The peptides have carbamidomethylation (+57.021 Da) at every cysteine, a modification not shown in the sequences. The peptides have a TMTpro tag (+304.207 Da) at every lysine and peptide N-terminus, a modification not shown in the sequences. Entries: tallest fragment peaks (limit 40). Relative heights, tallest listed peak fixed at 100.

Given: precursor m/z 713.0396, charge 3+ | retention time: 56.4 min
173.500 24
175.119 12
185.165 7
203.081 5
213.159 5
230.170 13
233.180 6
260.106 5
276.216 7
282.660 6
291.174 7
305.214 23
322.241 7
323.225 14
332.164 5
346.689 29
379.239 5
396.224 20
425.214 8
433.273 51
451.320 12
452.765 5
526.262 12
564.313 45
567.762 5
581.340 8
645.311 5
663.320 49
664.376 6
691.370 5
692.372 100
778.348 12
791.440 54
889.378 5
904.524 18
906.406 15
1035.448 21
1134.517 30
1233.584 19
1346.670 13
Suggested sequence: GAMQVLVVEQDHTYSR
Match probability: 0.99
Not ruled out: none
Monoisotopic mass: 2136.0958 Da
Precursor error: +0.5 ppm
Matched intensity: 75%
Source protein: FAD-dependent oxidoreductase domain-containing protein 1 (Foxred1, A6JYJ8)
Observed mass: 2136.097 Da
Explained peaks:
  175.119 y1
  425.214 y3
  526.262 y4
  663.320 y5
  332.164 y5²⁺
  778.348 y6
  906.406 y7
  1035.448 y8
  1134.517 y9
  567.762 y9²⁺
  1233.584 y10
  1346.670 y11
  433.273 b2
  564.313 b3
  692.372 b4
  791.440 b5
  904.524 b6
  645.311 y5-H2O
  889.378 y7-NH3
  664.376 a4
  185.165 internal-VL-CO
  213.159 internal-VL
  260.106 internal-MQ
  305.214 intact tag

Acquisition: The sample was sourced from Rattus norvegicus. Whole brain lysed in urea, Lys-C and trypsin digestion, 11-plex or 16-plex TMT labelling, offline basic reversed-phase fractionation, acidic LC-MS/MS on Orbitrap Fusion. The sample: material: whole brain. Enzyme: trypsin. Peptides were fragmented with HCD and the spectra were recorded on Orbitrap Fusion.